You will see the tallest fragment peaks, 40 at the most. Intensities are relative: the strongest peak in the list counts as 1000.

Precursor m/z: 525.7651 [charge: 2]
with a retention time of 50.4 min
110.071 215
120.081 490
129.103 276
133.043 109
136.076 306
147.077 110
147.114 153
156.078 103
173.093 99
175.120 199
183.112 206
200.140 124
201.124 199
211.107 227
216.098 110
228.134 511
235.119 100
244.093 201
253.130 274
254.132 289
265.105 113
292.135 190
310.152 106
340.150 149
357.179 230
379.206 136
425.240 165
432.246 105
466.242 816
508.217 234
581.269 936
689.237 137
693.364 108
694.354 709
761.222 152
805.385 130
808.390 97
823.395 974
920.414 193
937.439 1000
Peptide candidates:
1. INELDSGFR (prob. 0.99)
Chemical formula: C45H71N13O16; Calculated monoisotopic mass: 1049.5142 Da; Precursor mass error: +1.4 ppm; Matched intensity: 65%; Bonds covered: 7 of 8; Protein: Translin (tsn, Q4V9N1); Protein's organism: Danio rerio; Observed mass: 1049.516 Da
Peak assignments: imm(F) at 120.081, y1 at 175.120, a2 at 200.140, b2-17 at 211.107, int. NE-28 at 216.098, b2 at 228.134, int. NE at 244.093, b3-17 at 340.150, b3 at 357.179, y3 at 379.206, y4 at 466.242, y5 at 581.269, y6 at 694.354, y7-18 at 805.385, y7 at 823.395, y8-17 at 920.414, y8 at 937.439

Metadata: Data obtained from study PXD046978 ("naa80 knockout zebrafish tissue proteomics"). Organism(s): Danio rerio. Tissue lysis in NP-40 buffer, reduction/alkylation, protein aggregation capture on magnetic beads, trypsin/LysC digestion, C18 desalting; nanoLC 50 cm C18, 195 min gradient, Orbitrap Exploris 480 DDA Top15 HCD. Conditions of this sample: material: gut; genotype: wild type. Proteolytic enzyme: trypsin. The peptide ions were fragmented by HCD; the mass spectrometer was Orbitrap Exploris 480.